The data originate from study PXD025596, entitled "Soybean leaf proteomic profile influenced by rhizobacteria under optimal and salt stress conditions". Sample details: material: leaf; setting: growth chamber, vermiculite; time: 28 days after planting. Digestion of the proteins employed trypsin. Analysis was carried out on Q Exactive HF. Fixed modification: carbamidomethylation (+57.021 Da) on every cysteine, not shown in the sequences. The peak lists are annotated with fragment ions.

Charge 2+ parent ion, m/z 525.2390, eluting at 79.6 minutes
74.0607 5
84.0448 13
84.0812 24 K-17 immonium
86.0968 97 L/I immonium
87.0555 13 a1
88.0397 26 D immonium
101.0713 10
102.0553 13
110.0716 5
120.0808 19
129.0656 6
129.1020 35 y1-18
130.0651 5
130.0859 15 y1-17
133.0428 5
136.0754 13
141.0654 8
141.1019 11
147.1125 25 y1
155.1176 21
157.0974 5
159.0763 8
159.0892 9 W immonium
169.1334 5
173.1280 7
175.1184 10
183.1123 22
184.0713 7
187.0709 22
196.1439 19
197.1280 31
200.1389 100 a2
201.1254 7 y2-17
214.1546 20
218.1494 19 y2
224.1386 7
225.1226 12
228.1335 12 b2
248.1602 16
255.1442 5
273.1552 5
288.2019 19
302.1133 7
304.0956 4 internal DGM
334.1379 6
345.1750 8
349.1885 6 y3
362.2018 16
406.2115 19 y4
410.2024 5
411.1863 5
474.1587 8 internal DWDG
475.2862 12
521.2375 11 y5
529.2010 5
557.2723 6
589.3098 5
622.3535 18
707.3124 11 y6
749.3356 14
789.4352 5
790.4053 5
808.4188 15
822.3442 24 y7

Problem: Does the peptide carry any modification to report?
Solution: No, nothing to report.

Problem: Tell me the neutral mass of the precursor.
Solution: 1048.463 Da, from (m/z − 1.00728) × 2.

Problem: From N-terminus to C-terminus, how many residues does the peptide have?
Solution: 9 residues in total.

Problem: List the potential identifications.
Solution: NIDWDGMAK
Certainty: confident

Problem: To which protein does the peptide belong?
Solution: ATP synthase subunit d, mitochondrial (LOC100306184, C6SYC1), residues 18 to 26; the same sequence is also encoded elsewhere (other genes: 1).